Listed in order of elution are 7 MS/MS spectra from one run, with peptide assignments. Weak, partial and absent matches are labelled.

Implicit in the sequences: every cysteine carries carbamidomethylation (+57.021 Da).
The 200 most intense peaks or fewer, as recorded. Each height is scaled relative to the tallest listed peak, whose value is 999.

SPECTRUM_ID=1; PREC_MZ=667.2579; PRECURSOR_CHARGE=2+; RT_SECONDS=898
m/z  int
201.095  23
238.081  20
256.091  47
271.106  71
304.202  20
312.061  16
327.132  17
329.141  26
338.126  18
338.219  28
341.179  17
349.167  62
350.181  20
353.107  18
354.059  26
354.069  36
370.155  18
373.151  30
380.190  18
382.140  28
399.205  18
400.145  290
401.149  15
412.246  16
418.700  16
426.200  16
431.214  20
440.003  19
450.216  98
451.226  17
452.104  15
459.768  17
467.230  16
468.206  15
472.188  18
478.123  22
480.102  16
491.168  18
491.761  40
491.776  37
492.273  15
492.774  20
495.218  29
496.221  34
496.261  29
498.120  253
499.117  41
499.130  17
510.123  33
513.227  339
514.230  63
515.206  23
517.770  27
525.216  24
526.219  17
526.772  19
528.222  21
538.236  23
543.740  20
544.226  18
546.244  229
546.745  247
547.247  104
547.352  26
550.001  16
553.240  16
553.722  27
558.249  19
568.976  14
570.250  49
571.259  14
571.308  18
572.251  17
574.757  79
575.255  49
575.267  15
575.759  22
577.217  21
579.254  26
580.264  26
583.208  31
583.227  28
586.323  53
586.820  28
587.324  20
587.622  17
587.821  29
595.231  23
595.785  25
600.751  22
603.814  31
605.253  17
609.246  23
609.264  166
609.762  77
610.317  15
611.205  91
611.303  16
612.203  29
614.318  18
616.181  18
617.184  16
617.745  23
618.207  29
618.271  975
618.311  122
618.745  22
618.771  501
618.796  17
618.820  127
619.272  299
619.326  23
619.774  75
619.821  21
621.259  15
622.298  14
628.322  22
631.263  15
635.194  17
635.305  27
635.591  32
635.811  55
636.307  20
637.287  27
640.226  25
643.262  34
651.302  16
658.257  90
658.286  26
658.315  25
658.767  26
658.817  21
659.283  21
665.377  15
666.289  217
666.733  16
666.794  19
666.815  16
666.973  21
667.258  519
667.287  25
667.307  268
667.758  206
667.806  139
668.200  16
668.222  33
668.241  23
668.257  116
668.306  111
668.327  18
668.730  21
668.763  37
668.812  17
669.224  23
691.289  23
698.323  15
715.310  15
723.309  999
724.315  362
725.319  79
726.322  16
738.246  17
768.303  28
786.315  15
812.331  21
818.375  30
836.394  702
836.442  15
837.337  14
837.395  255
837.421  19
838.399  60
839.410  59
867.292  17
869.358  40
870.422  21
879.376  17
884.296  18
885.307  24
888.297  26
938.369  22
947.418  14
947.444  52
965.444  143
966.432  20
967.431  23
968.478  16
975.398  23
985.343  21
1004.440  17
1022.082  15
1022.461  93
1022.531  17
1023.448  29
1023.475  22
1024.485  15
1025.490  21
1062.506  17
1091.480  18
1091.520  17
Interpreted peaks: 312.061 is b3; 349.167 is y3; 354.069 is S(+79.97)GE internal; 400.145 is b5-H3PO4; 401.149 is b5-H3PO4 isotope; 418.700 is y8(2+); 450.216 is y4; 498.120 is b5; 513.227 is b6-H3PO4; 514.230 is b6-H3PO4 isotope; 546.244 is y11-H3PO4(2+); 546.745 is y11-H3PO4(2+) isotope; 547.247 is y11-H3PO4(2+) 2nd isotope; 570.250 is b7-H3PO4; 574.757 is y12-H3PO4(2+); 575.255 is y12-H3PO4(2+) isotope; 575.759 is y12-H3PO4(2+) 2nd isotope; 579.254 is y5; 583.208 is a6; 595.231 is y11(2+); 611.205 is b6; 618.271 is parent-H3PO4(2+); 618.771 is parent-H3PO4(2+) isotope; 619.272 is parent-H3PO4(2+) 2nd isotope; 619.774 is parent-H3PO4(2+) 3rd isotope; 658.257 is parent-H2O(2+); 667.258 is parent(2+); 667.758 is parent(2+) isotope; 723.309 is y7; 724.315 is y7 isotope; 725.319 is y7 2nd isotope; 726.322 is y7 3rd isotope; 786.315 is b9-H3PO4; 818.375 is y8-H2O; 836.394 is y8; 837.395 is y8 isotope; 838.399 is y8 2nd isotope; 884.296 is b9; 947.418 is y9-H2O; 965.444 is y9; 985.343 is b10; 1004.440 is y10-H2O; 1022.461 is y10; 1091.480 is y11-H3PO4
Plausible peptides:
- SGS(+79.97)GEIGSETSDK, 98%
Formula: C48H81N14O28P

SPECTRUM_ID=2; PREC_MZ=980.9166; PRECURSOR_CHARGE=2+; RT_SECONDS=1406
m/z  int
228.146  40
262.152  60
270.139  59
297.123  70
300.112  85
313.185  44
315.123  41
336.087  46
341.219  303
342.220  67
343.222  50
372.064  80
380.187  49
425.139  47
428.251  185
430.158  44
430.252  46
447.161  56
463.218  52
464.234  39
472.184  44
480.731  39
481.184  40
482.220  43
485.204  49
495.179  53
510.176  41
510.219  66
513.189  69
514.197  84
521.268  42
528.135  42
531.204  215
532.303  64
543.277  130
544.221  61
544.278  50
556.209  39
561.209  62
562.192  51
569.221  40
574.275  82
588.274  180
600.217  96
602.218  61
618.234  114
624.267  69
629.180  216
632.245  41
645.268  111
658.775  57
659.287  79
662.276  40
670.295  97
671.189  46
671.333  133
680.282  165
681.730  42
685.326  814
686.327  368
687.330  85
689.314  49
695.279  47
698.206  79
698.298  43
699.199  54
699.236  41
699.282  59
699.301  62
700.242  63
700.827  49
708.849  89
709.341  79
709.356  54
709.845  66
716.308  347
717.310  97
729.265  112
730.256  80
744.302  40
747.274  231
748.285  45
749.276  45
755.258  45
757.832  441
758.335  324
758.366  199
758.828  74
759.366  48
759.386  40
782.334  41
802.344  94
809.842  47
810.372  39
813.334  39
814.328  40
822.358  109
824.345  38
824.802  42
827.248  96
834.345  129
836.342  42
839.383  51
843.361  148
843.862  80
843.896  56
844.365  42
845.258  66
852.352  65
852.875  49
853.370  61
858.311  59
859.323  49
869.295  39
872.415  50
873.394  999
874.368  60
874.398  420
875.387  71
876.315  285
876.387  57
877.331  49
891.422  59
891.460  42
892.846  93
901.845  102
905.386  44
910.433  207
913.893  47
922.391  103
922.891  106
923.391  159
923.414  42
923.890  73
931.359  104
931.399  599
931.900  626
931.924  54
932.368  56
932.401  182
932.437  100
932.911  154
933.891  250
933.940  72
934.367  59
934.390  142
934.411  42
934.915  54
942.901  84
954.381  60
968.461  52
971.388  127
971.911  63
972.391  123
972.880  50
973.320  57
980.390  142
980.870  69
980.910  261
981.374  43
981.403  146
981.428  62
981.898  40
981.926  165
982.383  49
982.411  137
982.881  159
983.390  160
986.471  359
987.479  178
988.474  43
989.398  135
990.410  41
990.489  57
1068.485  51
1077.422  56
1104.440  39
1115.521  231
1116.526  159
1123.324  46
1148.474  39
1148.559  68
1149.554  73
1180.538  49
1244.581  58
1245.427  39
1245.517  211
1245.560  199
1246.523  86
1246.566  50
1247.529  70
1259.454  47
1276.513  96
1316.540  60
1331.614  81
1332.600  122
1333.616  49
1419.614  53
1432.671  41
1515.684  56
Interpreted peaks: 262.152 is y2; 300.112 is b3-H2O; 447.161 is b4; 544.221 is b5; 574.275 is y11-H3PO4(2+); 588.274 is y5; 645.268 is b6; 658.775 is y12(2+); 685.326 is y6; 686.327 is y6 isotope; 687.330 is y6 2nd isotope; 698.298 is b7-H2O; 708.849 is y14-H3PO4(2+); 709.356 is y14-H3PO4(2+) isotope; 716.308 is b7; 717.310 is b7 isotope; 757.832 is y14(2+); 758.335 is y14(2+) isotope; 813.334 is y15-H2O(2+); 822.358 is y15(2+); 910.433 is y8; 931.924 is parent-H3PO4(2+); 971.911 is parent-H2O(2+); 980.910 is parent(2+); 981.403 is parent(2+) isotope; 981.898 is parent(2+) 2nd isotope; 1077.422 is y9; 1148.474 is y10; 1245.517 is y11; 1246.523 is y11 isotope; 1247.529 is y11 2nd isotope; 1259.454 is b12-NH3; 1276.513 is b12; 1316.540 is y12
Plausible peptides:
- STEEPTAPAS(+79.97)PQPPNDSR, 99%
Formula: C77H122N23O35P | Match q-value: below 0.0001

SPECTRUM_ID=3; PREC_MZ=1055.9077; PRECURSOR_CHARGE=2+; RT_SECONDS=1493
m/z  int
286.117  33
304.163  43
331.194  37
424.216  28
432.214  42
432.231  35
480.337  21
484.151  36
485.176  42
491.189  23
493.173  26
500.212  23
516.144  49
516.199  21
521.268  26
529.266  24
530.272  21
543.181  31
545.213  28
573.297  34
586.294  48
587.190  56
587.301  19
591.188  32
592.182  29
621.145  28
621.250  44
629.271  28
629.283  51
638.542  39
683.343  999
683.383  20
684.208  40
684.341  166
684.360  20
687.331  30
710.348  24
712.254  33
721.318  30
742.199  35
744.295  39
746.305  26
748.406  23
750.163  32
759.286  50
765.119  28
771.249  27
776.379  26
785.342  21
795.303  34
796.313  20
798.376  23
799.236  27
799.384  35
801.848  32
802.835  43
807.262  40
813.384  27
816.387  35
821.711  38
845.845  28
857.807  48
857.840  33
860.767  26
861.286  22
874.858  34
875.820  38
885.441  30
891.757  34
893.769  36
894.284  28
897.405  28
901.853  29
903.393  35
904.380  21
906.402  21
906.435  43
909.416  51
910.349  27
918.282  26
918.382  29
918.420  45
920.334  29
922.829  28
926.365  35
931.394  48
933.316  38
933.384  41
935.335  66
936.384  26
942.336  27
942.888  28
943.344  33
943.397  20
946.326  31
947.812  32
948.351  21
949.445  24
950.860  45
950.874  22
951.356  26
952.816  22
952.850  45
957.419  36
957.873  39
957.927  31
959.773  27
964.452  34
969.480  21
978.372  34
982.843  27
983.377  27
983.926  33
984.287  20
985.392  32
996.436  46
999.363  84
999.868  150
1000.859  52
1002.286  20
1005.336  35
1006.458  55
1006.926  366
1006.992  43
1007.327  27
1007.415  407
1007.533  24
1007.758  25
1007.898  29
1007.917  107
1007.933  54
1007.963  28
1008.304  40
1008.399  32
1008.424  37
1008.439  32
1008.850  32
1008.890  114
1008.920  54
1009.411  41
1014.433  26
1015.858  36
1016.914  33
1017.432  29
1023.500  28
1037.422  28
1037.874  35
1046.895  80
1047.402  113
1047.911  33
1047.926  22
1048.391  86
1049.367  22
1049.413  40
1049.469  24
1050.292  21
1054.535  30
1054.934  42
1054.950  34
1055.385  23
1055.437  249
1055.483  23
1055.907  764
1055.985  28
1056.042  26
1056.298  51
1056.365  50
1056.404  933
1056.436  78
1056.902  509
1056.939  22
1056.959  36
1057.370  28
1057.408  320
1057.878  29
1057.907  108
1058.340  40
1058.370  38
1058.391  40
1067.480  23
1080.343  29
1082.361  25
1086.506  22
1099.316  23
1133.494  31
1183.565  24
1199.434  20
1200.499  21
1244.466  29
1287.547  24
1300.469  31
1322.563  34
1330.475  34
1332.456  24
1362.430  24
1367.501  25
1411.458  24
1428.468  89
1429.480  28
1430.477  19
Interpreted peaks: 304.163 is y2; 432.214 is y4; 529.266 is y5; 586.294 is y6; 587.301 is y6 isotope; 629.283 is b6; 683.343 is y7; 684.341 is y7 isotope; 744.295 is b7; 798.376 is y8; 901.853 is y18-H3PO4(2+); 909.416 is y9-H2O; 942.336 is y18-NH3(2+); 996.436 is y10-H3PO4; 999.363 is y19(2+); 999.868 is y19(2+) isotope; 1006.926 is parent-H3PO4(2+); 1046.895 is parent-H2O(2+); 1047.402 is parent-NH3(2+); 1047.911 is parent-NH3(2+) isotope; 1055.907 is parent(2+); 1067.480 is y11-H3PO4; 1330.475 is b13-H3PO4; 1367.501 is y13; 1428.468 is b13; 1429.480 is b13 isotope; 1430.477 is b13 2nd isotope
Plausible peptides:
- LPSDTDDSDAS(+79.97)EDPGPGAER, 70%
- LPSDTDDS(+79.97)DASEDPGPGAER, 20%

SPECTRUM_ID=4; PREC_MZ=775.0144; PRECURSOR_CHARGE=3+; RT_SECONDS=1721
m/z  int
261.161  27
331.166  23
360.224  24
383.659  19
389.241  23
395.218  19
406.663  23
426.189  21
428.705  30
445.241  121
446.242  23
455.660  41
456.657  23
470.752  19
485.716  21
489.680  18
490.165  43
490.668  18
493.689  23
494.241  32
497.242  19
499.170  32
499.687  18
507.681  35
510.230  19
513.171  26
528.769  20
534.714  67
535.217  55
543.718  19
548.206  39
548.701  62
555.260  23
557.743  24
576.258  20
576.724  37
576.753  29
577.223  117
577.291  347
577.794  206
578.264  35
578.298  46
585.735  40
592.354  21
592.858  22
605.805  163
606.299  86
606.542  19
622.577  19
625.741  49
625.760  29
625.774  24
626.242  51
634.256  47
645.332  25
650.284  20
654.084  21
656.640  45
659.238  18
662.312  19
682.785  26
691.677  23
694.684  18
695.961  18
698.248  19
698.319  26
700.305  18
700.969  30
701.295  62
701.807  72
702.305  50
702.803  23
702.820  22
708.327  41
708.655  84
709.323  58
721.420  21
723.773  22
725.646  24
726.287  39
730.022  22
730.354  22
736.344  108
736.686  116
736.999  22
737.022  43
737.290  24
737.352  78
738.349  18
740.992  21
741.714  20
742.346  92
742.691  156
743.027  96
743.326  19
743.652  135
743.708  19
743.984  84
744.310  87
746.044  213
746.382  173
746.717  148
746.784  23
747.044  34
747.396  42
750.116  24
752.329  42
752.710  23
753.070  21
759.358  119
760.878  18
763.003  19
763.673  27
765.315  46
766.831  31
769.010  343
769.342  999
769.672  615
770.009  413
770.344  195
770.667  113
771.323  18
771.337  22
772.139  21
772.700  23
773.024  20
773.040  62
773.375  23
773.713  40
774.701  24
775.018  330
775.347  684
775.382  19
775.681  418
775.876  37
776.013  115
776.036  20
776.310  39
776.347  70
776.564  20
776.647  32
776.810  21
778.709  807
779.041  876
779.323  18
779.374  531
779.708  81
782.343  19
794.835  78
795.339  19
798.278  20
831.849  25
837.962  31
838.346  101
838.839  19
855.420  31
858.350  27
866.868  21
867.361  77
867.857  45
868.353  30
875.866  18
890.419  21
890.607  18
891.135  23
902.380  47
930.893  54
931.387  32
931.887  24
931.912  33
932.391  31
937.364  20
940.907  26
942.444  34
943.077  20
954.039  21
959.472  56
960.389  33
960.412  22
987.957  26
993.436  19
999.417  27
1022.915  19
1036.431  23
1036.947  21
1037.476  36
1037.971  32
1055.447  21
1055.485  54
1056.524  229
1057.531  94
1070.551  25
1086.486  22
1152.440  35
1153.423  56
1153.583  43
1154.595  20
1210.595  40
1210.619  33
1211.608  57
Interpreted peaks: 331.166 is y3-NH3; 445.241 is y4; 446.242 is y4 isotope; 499.170 is b8-NH3(2+); 507.681 is b8(2+); 528.769 is y10(2+); 548.206 is b9-H2O(2+); 548.701 is b9-NH3(2+); 576.724 is b10-H2O(2+); 577.223 is b10-NH3(2+); 577.291 is y11(2+); 577.794 is y11(2+) isotope; 578.298 is y11(2+) 2nd isotope; 585.735 is b10(2+); 605.805 is y12(2+); 625.741 is b11-NH3(2+); 626.242 is b11-NH3(2+) isotope; 634.256 is b11(2+); 682.785 is b12(2+); 700.305 is b6-H2O; 701.295 is b6-NH3; 726.287 is b13(2+); 742.346 is parent-H3PO4(3+); 759.358 is y7; 769.010 is parent-H2O(3+); 769.342 is parent-NH3(3+); 769.672 is parent-NH3(3+) isotope; 770.009 is parent-NH3(3+) 2nd isotope; 770.344 is parent-NH3(3+) 3rd isotope; 794.835 is y15-NH3(2+); 795.339 is y15-NH3(2+) isotope; 831.849 is b15-NH3(2+); 855.420 is y8-NH3; 866.868 is b16-H2O(2+); 867.361 is b16-NH3(2+); 867.857 is b16-NH3(2+) isotope; 868.353 is b16-NH3(2+) 2nd isotope; 875.866 is b16(2+); 930.893 is b17-H2O(2+); 931.387 is b17-H2O(2+) isotope; 931.887 is b17-H2O(2+) 2nd isotope; 932.391 is b17-H2O(2+) 3rd isotope; 942.444 is y9-NH3; 959.472 is y9; 1036.431 is b19-H2O(2+); 1036.947 is b19-NH3(2+); 1056.524 is y10; 1057.531 is y10 isotope; 1152.440 is b10-H2O; 1153.423 is b10-NH3; 1153.583 is y11; 1154.595 is y11 isotope; 1210.595 is y12; 1211.608 is y12 isotope
Plausible peptides:
- QLSHDHES(+79.97)VGPPSLDAQPNSK, 80%
- QLS(+79.97)HDHESVGPPSLDAQPNSK, 5%

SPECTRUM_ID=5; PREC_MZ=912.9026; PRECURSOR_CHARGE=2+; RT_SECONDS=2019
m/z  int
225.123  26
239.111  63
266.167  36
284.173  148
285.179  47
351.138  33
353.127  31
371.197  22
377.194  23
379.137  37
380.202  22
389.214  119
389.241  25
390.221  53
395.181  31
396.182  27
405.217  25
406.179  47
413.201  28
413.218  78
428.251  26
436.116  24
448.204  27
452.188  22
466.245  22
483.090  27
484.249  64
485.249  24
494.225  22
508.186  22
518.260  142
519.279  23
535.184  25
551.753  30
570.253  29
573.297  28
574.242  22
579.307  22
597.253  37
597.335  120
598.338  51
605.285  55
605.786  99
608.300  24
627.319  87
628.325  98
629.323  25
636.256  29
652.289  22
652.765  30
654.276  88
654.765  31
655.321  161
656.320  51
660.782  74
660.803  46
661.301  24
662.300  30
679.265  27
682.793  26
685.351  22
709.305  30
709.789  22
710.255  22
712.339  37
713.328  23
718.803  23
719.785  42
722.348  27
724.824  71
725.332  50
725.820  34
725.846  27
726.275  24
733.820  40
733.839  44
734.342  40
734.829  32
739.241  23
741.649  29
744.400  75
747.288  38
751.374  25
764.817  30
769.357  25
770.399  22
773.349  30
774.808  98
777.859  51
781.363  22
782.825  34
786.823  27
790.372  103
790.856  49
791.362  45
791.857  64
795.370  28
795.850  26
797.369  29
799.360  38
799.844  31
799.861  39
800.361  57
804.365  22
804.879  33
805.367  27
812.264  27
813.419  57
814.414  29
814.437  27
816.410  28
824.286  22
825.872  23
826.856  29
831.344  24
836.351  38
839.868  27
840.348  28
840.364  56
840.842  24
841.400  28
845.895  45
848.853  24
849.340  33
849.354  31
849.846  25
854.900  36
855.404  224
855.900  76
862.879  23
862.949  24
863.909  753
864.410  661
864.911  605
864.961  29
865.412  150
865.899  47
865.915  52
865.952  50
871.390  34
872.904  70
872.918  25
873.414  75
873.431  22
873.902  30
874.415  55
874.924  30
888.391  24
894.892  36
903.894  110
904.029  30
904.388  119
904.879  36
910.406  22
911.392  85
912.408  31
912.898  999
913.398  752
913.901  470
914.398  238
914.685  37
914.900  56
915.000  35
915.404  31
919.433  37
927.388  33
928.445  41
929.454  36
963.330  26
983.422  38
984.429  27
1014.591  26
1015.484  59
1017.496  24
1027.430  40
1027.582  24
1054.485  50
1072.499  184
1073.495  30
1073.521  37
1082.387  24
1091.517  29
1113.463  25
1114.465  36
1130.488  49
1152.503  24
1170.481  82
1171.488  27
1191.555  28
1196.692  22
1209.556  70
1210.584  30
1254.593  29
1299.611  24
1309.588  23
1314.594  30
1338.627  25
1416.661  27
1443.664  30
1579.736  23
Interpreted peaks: 284.173 is y2; 285.179 is y2 isotope; 389.214 is b3; 390.221 is b3 isotope; 413.218 is y3; 452.188 is QEHG internal; 466.245 is y4-H2O; 484.249 is y4; 485.249 is y4 isotope; 518.260 is b4; 597.335 is y5; 598.338 is y5 isotope; 605.285 is y11-H3PO4(2+); 654.276 is y11(2+); 655.321 is b5; 656.320 is b5 isotope; 709.789 is y12-H2O(2+); 712.339 is b6; 718.803 is y12(2+); 733.839 is y13-H3PO4(2+); 734.342 is y13-H3PO4(2+) isotope; 744.400 is y6; 781.363 is b7-H2O; 782.825 is y13(2+); 790.372 is y14-H3PO4(2+); 790.856 is b14-H3PO4(2+); 791.362 is b14-H3PO4(2+) isotope; 791.857 is b14-H3PO4(2+) 2nd isotope; 799.360 is b7; 813.419 is y7-H3PO4; 831.344 is b14-NH3(2+); 863.909 is parent-H3PO4(2+); 864.410 is parent-H3PO4(2+) isotope; 864.911 is parent-H3PO4(2+) 2nd isotope; 865.412 is parent-H3PO4(2+) 3rd isotope; 903.894 is parent-H2O(2+); 904.388 is parent-H2O(2+) isotope; 912.898 is parent(2+); 913.398 is parent(2+) isotope; 913.901 is parent(2+) 2nd isotope; 914.398 is parent(2+) 3rd isotope; 928.445 is y8-H3PO4; 929.454 is y8-H3PO4 isotope; 983.422 is b9-H3PO4; 984.429 is b9-H3PO4 isotope; 1015.484 is y9-H3PO4; 1072.499 is y10-H3PO4; 1073.495 is y10-H3PO4 isotope; 1113.463 is y9; 1130.488 is b10-H3PO4; 1170.481 is y10; 1171.488 is y10 isotope; 1209.556 is y11-H3PO4; 1314.594 is b12-H3PO4; 1338.627 is y12-H3PO4; 1443.664 is b13-H3PO4; 1579.736 is y14-H3PO4
Plausible peptides:
- FLQEHGSDS(+79.97)FLAEHK, 95%
Formula: C78H114N21O28P | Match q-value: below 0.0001

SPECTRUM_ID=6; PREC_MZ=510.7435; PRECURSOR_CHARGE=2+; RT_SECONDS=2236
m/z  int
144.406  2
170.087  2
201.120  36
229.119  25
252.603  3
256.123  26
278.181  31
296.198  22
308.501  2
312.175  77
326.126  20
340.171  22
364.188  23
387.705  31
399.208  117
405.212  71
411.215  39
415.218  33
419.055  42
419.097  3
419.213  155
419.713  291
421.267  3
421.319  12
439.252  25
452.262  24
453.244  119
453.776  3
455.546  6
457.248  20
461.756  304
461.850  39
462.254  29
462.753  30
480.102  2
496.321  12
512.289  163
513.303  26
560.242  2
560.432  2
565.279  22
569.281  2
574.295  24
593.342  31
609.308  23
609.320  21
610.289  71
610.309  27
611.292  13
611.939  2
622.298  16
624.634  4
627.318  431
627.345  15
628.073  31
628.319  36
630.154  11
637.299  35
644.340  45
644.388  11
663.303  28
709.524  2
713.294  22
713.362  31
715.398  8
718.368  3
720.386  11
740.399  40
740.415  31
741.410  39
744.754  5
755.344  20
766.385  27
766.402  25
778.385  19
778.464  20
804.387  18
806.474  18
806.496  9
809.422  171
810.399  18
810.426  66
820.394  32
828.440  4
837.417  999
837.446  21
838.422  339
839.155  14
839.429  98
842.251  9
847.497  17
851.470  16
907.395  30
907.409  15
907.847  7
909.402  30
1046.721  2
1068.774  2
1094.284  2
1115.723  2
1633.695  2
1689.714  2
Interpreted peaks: 296.198 is b3-H3PO4; 312.175 is y2; 399.208 is y3; 405.212 is y7-H3PO4(2+); 411.215 is b4-H3PO4; 461.756 is parent-H3PO4(2+); 462.254 is parent-H3PO4(2+) isotope; 462.753 is parent-H3PO4(2+) 2nd isotope; 609.308 is y5-H2O; 610.289 is y5-NH3; 611.292 is y5-NH3 isotope; 627.318 is y5; 628.319 is y5 isotope; 740.399 is y6; 809.422 is y7-H3PO4; 810.426 is y7-H3PO4 isotope; 907.409 is y7
Plausible peptides:
- LS(+79.97)LDLSHR, 99%
Formula: C40H70N13O16P | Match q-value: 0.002

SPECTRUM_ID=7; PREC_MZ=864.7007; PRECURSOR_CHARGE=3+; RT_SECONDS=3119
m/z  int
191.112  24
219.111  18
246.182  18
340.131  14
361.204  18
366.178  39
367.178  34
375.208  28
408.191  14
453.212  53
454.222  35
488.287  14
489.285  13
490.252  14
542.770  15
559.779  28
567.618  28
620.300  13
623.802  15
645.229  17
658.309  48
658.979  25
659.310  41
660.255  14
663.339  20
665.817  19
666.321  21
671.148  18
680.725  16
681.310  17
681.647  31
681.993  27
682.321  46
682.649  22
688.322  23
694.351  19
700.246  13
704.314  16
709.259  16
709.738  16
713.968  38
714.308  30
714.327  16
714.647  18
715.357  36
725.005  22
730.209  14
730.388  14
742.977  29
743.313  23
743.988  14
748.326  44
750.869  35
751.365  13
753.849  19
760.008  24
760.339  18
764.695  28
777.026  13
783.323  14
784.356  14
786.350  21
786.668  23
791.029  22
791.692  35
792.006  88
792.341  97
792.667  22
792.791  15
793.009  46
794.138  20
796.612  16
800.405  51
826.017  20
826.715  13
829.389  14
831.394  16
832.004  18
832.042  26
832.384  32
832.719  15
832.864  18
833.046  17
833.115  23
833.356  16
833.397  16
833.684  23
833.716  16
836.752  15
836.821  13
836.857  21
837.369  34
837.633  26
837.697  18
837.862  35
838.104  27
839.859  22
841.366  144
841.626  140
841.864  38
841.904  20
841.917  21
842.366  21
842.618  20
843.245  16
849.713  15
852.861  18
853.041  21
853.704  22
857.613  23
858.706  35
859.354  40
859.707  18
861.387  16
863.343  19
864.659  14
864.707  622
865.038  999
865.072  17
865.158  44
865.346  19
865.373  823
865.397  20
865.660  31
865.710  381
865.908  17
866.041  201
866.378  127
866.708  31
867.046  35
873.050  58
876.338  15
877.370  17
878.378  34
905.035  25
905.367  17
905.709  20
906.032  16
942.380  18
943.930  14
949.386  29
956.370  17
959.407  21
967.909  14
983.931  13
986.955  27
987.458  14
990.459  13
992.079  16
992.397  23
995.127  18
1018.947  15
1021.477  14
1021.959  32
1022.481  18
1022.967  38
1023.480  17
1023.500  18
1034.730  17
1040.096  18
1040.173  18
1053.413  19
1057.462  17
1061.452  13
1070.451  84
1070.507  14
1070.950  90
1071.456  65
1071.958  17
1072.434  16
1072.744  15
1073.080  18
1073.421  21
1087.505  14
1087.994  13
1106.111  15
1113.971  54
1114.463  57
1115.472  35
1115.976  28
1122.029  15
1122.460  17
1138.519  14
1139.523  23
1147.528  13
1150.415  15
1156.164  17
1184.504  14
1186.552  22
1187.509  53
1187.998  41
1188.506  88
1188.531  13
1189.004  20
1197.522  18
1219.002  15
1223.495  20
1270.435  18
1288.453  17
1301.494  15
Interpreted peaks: 219.111 is b2; 366.178 is b3; 453.212 is b4; 488.287 is y4; 623.802 is y10(2+); 663.339 is b6; 688.322 is y11(2+); 742.977 is y18(3+); 743.313 is y18(3+) isotope; 792.006 is y19(3+); 792.341 is y19(3+) isotope; 832.042 is parent-H3PO4(3+); 832.384 is parent-H3PO4(3+) isotope; 832.719 is parent-H3PO4(3+) 2nd isotope; 833.046 is parent-H3PO4(3+) 3rd isotope; 858.706 is parent-H2O(3+); 864.707 is parent(3+); 865.038 is parent(3+) isotope; 956.370 is y15-H2O(2+); 959.407 is b8; 990.459 is b9-H3PO4; 1021.477 is y17-H3PO4(2+); 1061.452 is y17-H2O(2+); 1070.451 is y17(2+); 1070.950 is y17(2+) isotope; 1071.456 is y17(2+) 2nd isotope; 1071.958 is y17(2+) 3rd isotope; 1113.971 is y18(2+); 1138.519 is y19-H3PO4(2+); 1187.509 is y19(2+); 1223.495 is b20(2+)
Plausible peptides:
- FAFSPLS(+79.97)EEEEEDEQKEPMLK, 90%
Formula: C110H167N24O44PS | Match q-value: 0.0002

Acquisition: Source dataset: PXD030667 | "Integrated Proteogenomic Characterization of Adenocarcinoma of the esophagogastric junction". The sample under study is from Homo sapiens. Proteogenomic study of adenocarcinoma of the esophagogastric junction (AEG), profiling the proteome and phosphoproteome of tumor tissues and paired normal adjacent tissues from 103 untreated patients. Tumor versus normal differences and proteomic subtypes of tumors were examined. The protease here was trypsin. Data acquired on autoflex.